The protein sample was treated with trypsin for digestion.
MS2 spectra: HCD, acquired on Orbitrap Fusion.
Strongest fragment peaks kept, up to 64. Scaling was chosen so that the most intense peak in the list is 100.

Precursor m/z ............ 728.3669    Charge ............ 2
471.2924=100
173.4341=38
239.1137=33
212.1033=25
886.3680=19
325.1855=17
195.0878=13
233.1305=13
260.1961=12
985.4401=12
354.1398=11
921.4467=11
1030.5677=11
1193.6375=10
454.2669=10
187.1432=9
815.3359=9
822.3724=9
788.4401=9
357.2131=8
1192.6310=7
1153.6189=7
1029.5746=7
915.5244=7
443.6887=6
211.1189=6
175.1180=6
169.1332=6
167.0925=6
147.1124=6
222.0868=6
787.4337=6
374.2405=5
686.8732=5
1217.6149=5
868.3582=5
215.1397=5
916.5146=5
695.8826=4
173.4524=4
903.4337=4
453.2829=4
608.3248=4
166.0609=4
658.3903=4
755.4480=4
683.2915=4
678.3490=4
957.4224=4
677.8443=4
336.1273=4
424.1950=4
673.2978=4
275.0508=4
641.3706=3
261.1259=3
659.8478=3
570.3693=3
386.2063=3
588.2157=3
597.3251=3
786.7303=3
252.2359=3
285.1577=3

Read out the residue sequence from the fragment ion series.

Taking the precursor at m/z 728.3669 with its charge of 2+, we get a neutral mass of 1454.719 Da.

The y ladder begins at 19.018 (water plus a proton) and is read from the C-terminus:
y1 147.1124: +128.0946 = K
y2 260.1961: +113.0837 = L/I
y3 374.2405: +114.0444 = N
y4 471.2924: +97.0519 = P
y5 570.3693: +99.0769 = V
y7 755.4480: +185.0787 = a gap that may be A + N, or G + Q (this step gives no order)
y(n) 1217.6149: +462.1669 = an unassigned stretch
Last y ion to MH+: 238.11 = a gap that may be H + T (this step gives no order)

Start at 1.007 (a proton) and follow the b series from the N-terminus:
b2 239.1137: +238.1064 = a gap that may be H + T (this step gives no order)
b3 354.1398: +115.0261 = D
b5 588.2157: +234.0759 = a gap that may be M(+15.99) + S (this step gives no order)
b7 815.3359: +227.1202 = a gap that may be A + R, or L/I + N, or Q + V (this step gives no order)
b8 886.3680: +71.0321 = A
b9 985.4401: +99.0721 = V

Given the precursor mass, the b ion at 588.2157 and the y ion at 755.4480 break bonds that are 113.07 apart: L/I
Given the precursor mass, the b ion at 815.3359 and the y ion at 755.4480 break bonds that are 114.05 apart: N

These steps get as far as [238.1064]D[234.0759]LNAVPNLK, leaving the gaps open. L = Leu or Ile.

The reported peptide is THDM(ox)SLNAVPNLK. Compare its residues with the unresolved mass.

The gap of 238.1064 is TH, calculated 238.107.
The gap of 234.0759 is M(ox)S, calculated 234.067.
Total: 1454.719 Da calculated, 1454.719 Da from the precursor.

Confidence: confident, 99%
Interpreted peaks: 147.1124 [y1], 260.1961 [y2], 374.2405 [y3], 471.2924 [y4], 570.3693 [y5], 755.4480 [y7], 1217.6149 [y11], 677.8443 [y12(2+)], 239.1137 [b2], 354.1398 [b3], 588.2157 [b5], 815.3359 [b7], 886.3680 [b8], 443.6887 [b8(2+)], 985.4401 [b9], 357.2131 [y3-NH3], 453.2829 [y4-H2O], 454.2669 [y4-NH3], 1153.6189 [y11-CH4SO], 336.1273 [b3-H2O], 683.2915 [b6-H2O], 822.3724 [b8-CH4SO], 868.3582 [b8-H2O], 921.4467 [b9-CH4SO], 211.1189 [a2], 212.1033 [PN internal], 285.1577 [NAV internal], 325.1855 [PNL internal], 386.2063 [SLNA internal], 678.3490 [y12(2+) isotope]
Looks chimeric with: M(ox)LYNKEQELLR/2 at m/z 726.88, with 175.1180 [y1], 261.1259 [b2], 658.3903 [y5], 787.4337 [y6], 915.5244 [y7], 1029.5746 [y8], 1192.6310 [y9]